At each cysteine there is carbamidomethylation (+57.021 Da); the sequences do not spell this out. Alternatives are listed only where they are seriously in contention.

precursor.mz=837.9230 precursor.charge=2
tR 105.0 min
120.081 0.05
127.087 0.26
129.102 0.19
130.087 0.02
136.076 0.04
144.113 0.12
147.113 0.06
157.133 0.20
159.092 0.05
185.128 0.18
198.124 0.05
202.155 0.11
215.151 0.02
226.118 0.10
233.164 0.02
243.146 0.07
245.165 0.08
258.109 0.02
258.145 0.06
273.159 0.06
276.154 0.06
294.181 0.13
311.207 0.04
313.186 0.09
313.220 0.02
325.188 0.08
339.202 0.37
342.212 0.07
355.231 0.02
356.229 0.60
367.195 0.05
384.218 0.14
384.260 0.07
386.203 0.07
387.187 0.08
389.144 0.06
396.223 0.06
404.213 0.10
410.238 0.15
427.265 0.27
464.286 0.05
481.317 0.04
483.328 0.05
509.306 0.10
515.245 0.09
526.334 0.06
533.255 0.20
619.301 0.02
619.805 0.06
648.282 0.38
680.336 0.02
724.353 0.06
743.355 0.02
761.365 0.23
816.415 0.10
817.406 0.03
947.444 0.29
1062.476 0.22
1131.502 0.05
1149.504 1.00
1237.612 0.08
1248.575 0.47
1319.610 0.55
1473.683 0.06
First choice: (+43.01)-ALKAVSDWIDEQEK
Estimated probability: 0.70
Lower-ranked matches: ALK(+43.01)AVSDWIDEQEK (0.25)
The doubt is over which residue is modified.
Neutral mass: 1673.831 Da
Identified fragments for the first candidate:
* 129.102 = y1-H2O
* 130.087 = y1-NH3
* 147.113 = y1
* 159.092 = immonium W
* 258.109 = EQ internal
* 258.145 = y2-H2O
* 276.154 = y2
* 313.220 = LKA internal
* 339.202 = b3-NH3
* 356.229 = b3
* 386.203 = y3-H2O
* 387.187 = y3-NH3
* 389.144 = SDW internal
* 404.213 = y3
* 410.238 = b4-NH3
* 427.265 = b4
* 509.306 = b5-NH3
* 515.245 = y4-H2O
* 526.334 = b5
* 533.255 = y4
* 648.282 = y5
* 724.353 = y12++
* 743.355 = y6-H2O
* 761.365 = y6
* 947.444 = y7
* 1062.476 = y8
* 1131.502 = y9-H2O
* 1149.504 = y9
* 1248.575 = y10
* 1319.610 = y11

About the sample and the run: The sample under study is from Homo sapiens. Sample conditions: strain: LoVo. Proteins were subjected to digestion with trypsin. Fragmentation was done with HCD.